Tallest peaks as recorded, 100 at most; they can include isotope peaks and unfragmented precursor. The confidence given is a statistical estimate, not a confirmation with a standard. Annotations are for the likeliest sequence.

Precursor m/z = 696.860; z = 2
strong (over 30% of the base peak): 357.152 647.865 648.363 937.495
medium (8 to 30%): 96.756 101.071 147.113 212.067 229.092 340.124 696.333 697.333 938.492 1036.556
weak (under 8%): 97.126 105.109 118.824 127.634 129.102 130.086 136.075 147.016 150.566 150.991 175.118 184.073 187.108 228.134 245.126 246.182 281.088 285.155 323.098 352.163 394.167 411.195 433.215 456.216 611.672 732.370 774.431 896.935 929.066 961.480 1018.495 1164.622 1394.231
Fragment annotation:
- y1 +K, 147.113
- y2 +V, 246.182
- y7, 774.431
- y8 +Y, 937.495
- y9 +V, 1036.556
- y10 +Q, 1164.622
- b2 +NN, 229.092
- b3 +Q, 357.152
- b4 +V, 456.216
- y1-H2O, 129.102
- y1-NH3, 130.086
- b2-NH3, 212.067
- b3-NH3, 340.124
- internal-QV, 228.134
- imm(Q), 101.071
- imm(Y), 136.075
- y8 isotope, 938.492
Candidate peptides:
1. NNQVYGEQTIVK - 0.99
Modified residues: none; Theoretical neutral mass: 1391.7045 Da; Backbone bonds with an ion: 6 of 11; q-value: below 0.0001; Measured neutral mass: 1391.705 Da

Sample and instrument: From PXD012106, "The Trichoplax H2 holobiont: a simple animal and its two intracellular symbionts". Organism(s): Trichoplax sp. H2. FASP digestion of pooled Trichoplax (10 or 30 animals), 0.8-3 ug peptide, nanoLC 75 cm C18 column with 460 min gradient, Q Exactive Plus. Sample details: material: whole animals. Digestion of the proteins employed trypsin. MS/MS fragmentation: HCD.